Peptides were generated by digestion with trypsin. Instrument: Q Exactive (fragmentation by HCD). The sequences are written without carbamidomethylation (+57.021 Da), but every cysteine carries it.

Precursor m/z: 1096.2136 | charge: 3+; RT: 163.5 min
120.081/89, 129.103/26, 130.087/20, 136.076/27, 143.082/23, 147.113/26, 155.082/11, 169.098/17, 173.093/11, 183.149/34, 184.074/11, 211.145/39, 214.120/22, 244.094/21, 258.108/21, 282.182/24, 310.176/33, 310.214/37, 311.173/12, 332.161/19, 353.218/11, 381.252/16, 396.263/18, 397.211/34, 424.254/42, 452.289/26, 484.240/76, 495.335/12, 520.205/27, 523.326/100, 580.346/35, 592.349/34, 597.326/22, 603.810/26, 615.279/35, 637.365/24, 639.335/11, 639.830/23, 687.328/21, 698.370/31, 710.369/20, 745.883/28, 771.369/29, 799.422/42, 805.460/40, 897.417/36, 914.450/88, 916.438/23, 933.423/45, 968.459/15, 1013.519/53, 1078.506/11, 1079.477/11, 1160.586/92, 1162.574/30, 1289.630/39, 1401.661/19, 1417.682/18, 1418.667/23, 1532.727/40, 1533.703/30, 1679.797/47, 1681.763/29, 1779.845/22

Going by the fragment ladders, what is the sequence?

From precursor m/z 1096.2136 and charge 3+, the neutral mass comes to 3285.619 Da.

With water plus a proton (19.018) as the starting point, the y ladder from the C-terminus reads:
y1 147.113: +128.095 = K
y2 310.176: +163.063 = Y
y3 397.211: +87.035 = S
y4 484.240: +87.029 = S
y5 597.326: +113.086 = L/I
y6 698.370: +101.044 = T
y7 799.422: +101.052 = T
y8 914.450: +115.028 = D
y9 1013.519: +99.069 = V
y10 1160.586: +147.067 = F
y11 1289.630: +129.044 = E
y12 1417.682: +128.052 = Q
y13 1532.727: +115.045 = D
y14 1679.797: +147.070 = F
Remainder from the last y ion to MH+: 1606.83 = an unresolved gap

The b ions, taken from the N-terminus, build up from a proton (1.007):
b2 143.082: +142.075 = perhaps A + A
b3 214.120: +71.038 = A
b4 311.173: +97.053 = P
b5 424.254: +113.081 = L/I
b6 523.326: +99.072 = V
b7 580.346: +57.020 = G
b8 637.365: +57.019 = G
b10 805.460: +168.095 = a gap that fits A + P (order open)

b 805.460 plus y 1679.797 differs from the neutral mass plus two protons by 802.38 = an unresolved gap

The steps fix [142.075 Da]APLVGG[168.095 Da][802.38 Da]FDQEFVDTTLSSYK, where a mass stands for residues that they leave open. L stands for leucine or isoleucine, which have the same mass.

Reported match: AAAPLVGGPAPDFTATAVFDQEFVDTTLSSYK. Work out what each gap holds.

142.075 Da is AA, whose residues add up to 142.074.
168.095 Da is PA, whose residues add up to 168.090.
802.38 Da is PDFTATAV, whose residues add up to 802.386.
Total: 3285.608 Da calculated, 3285.619 Da from the precursor.

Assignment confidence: 0.99
Peak assignments: 523.326 -> b6, 1160.586 -> y10, 120.081 -> immonium F, 914.450 -> y8, 484.240 -> y4, 1013.519 -> y9, 1679.797 -> y14, 424.254 -> b5, 799.422 -> y7, 1532.727 -> y13, 805.460 -> b10, 1289.630 -> y11, 211.145 -> int(PL), 310.214 -> int(PLV), 897.417 -> y8-NH3, 580.346 -> b7, 183.149 -> int(PL-CO), 397.211 -> y3, 310.176 -> y2, 698.370 -> y6, 520.205 -> int(FDQE), 136.076 -> immonium Y, 129.103 -> y1-H2O, 147.113 -> y1, 637.365 -> b8, 282.182 -> int(APL), 916.438 -> y16-H2O++, 143.082 -> b2, 597.326 -> y5, 214.120 -> b3, 258.108 -> int(QE), 244.094 -> int(DQ), 130.087 -> y1-NH3, 396.263 -> a5, 1417.682 -> y12, 169.098 -> int(AP), 381.252 -> int(APLV), 311.173 -> b4, 353.218 -> int(AAPL), 155.082 -> int(GP), 173.093 -> int(TA)